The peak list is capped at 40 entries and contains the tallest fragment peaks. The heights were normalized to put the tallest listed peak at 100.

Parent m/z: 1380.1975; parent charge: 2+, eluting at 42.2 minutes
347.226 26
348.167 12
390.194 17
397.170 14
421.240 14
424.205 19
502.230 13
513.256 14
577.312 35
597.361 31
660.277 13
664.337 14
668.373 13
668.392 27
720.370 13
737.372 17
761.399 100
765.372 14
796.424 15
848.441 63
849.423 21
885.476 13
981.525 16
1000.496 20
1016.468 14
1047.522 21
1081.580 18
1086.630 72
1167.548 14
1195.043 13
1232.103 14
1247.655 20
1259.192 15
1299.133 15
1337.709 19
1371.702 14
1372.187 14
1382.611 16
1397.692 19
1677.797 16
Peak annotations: y3 = 347.23; y5 = 577.31; y6 = 664.34; y7 = 761.40; y8 = 848.44; y10 = 1047.52; y12 = 1247.66; b6 = 597.36; b7 = 668.39; b14 = 1397.69; prec-NH3^2+ = 1371.70
Ranked matches:
  ALLEAVASEDGDILDSLQASPSTESLK | fairly confident
PTMs: none
Formula: C117H195N29O47
Calculated mass: 2758.3760 Da
Precursor mass error: +1.6 ppm
Matched intensity: 43%
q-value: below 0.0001
Order taken from the database: A1-V6, S8-L14, S16-L17, Q18-A19, T23-E24, S25-K27

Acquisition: The sample was sourced from Mus musculus. Experimental condition: material: spleen macrophages; health: beta-thalassemia; genotype: Hbbth3/+ (heterozygous beta1/beta2 globin deletion). The proteins had been digested by trypsin. Instrument: timsTOF Pro 2.